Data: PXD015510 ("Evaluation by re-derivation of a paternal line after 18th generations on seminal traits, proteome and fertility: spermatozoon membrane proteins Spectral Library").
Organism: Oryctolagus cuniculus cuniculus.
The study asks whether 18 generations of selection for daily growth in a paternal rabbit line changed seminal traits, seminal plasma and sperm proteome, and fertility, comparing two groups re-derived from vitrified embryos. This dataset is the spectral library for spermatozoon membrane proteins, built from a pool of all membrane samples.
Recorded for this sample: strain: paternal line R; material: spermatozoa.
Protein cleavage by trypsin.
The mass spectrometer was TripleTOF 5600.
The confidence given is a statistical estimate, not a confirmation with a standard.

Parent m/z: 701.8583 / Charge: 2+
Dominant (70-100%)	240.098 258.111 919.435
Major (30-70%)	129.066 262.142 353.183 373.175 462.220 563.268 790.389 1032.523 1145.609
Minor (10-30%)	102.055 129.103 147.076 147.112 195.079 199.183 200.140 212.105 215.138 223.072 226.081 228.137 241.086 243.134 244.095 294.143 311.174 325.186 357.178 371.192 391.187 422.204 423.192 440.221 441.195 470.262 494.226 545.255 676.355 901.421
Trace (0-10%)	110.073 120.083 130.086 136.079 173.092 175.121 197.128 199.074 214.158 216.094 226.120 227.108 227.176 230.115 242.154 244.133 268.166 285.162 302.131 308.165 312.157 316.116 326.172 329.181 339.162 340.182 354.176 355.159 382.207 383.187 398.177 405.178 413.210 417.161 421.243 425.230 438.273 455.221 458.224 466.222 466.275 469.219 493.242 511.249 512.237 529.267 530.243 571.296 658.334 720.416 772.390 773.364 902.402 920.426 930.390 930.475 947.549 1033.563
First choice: EQLIENLTAEDK - 99%
PTMs: none | Chemical formula: C59H99N15O24 | Theoretical neutral mass: 1401.6987 Da | Precursor mass error: +2.4 ppm | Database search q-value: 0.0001 | Protein: L-lactate dehydrogenase (LDHC, G1TIS1) | Residues: 6-17 | Taxon: Oryctolagus cuniculus
Matched peaks:
mz,ion
147.112,y1+
262.142,y2+
391.187,y3+
462.220,y4+
563.268,y5+
676.355,y6+
790.389,y7+
919.435,y8+
1032.523,y9+
1145.609,y10+
258.111,b2+
371.192,b3+
129.103,y1-H2O+
130.086,y1-NH3+
244.133,y2-H2O+
373.175,y3-H2O+
545.255,y5-H2O+
658.334,y6-H2O+
772.390,y7-H2O+
773.364,y7-NH3+
901.421,y8-H2O+
902.402,y8-NH3+
240.098,b2-H2O+
241.086,b2-NH3+
353.183,b3-H2O+
466.275,b4-H2O+
102.055,a1+
230.115,a2+
173.092,int(TA)
197.128,int(LT-H2O)
215.138,int(LT)
226.081,int(EN-H2O)
227.176,int(LI)
243.134,int(IE)
244.095,int(EN)
311.174,int(NLT-H2O)
316.116,int(AED)
329.181,int(NLT)
357.178,int(IEN)
417.161,int(TAED)
458.224,int(ENLT)
470.262,int(LIEN)